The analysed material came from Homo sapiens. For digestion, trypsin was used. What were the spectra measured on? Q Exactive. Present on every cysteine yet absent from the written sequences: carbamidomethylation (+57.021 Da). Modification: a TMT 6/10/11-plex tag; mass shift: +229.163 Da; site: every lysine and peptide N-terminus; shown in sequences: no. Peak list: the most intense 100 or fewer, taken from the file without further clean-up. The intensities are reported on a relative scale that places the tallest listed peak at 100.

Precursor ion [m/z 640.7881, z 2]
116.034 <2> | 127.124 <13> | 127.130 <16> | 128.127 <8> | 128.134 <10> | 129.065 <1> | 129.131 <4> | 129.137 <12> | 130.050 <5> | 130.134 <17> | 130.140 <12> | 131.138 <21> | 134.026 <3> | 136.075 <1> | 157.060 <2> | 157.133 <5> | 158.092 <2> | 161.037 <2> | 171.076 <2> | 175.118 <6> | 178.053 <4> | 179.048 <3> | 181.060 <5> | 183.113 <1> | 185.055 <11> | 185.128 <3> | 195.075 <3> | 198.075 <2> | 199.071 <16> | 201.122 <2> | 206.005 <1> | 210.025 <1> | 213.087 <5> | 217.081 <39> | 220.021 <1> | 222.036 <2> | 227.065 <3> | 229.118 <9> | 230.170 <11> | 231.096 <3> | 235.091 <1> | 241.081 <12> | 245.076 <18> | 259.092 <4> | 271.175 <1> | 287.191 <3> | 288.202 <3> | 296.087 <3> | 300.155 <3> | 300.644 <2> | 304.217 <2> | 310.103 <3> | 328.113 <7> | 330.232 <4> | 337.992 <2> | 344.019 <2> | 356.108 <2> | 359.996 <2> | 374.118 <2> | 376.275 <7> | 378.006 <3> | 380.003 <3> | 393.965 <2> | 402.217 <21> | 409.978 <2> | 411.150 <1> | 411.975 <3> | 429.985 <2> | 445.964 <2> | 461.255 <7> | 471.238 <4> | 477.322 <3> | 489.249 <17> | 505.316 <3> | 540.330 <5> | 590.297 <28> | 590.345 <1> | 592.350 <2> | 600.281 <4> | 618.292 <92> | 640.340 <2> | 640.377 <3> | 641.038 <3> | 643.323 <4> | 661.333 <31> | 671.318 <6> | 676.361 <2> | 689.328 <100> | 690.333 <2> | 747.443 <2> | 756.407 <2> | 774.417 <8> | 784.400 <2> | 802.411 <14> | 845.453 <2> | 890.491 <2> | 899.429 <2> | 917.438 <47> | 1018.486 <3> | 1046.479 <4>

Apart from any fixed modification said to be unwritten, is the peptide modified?
No, none to report.

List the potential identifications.
GDSEALDEES
Confidence: almost certain

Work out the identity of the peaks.
- 127.12: reporter ion
- 127.13: reporter ion
- 128.13: reporter ion
- 128.13: reporter ion
- 129.13: reporter ion
- 129.14: reporter ion
- 130.13: reporter ion
- 130.14: reporter ion
- 131.14: reporter ion
- 157.13: internal-AL-CO
- 185.13: internal-AL
- 201.12: internal-LD-CO
- 217.08: y2-H2O
- 227.07: internal-DE-H2O
- 229.12: internal-LD
- 230.17: tag ion
- 231.10: internal-EE-CO
- 235.09: y2
- 241.08: internal-EE-H2O
- 245.08: internal-DE
- 259.09: internal-EE
- 287.19: b1
- 300.16: internal-ALD
- 356.11: internal-DEE-H2O
- 374.12: internal-DEE
- 402.22: b2
- 461.26: a3
- 471.24: b3-H2O
- 489.25: b3
- 590.30: a4
- 600.28: b4-H2O
- 618.29: b4
- 661.33: a5
- 671.32: b5-H2O
- 689.33: b5
- 690.33: b5 isotope
- 774.42: a6
- 784.40: b6-H2O
- 802.41: b6
- 899.43: b7-H2O
- 917.44: b7
- 1018.49: a8
- 1046.48: b8

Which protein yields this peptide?
Hepatoma-derived growth factor-related protein 2 (HDGFL2, Q7Z4V5), residues 662 to 671.